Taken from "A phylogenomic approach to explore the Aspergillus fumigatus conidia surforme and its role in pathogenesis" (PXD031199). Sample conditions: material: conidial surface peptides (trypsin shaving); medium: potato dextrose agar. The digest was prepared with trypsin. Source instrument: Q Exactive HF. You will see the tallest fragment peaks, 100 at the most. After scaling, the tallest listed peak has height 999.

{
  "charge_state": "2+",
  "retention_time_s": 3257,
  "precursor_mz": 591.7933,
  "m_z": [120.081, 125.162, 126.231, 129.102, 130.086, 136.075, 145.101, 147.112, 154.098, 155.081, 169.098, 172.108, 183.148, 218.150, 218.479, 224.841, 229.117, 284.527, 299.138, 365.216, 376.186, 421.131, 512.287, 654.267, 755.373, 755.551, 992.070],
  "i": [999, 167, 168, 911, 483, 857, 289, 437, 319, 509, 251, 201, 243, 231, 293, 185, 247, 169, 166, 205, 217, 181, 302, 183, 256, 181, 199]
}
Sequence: QALDGADFFAK (confidence 99%)
PTMs: none
Formula: C54H79N13O17
Calculated mass: 1181.5717 Da
Mass error: +0.3 ppm
Explained intensity: 45%
Bonds covered: 5 of 10
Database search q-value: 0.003
Neutral mass: 1181.572 Da
Order taken from the database: Q1-D4, G5-D7
Peak annotations:
  120.081 imm. F
  129.102 y1-H2O
  130.086 y1-NH3
  147.112 y1
  172.108 a2
  218.150 y2
  365.216 y3
  512.287 y4
  755.373 y7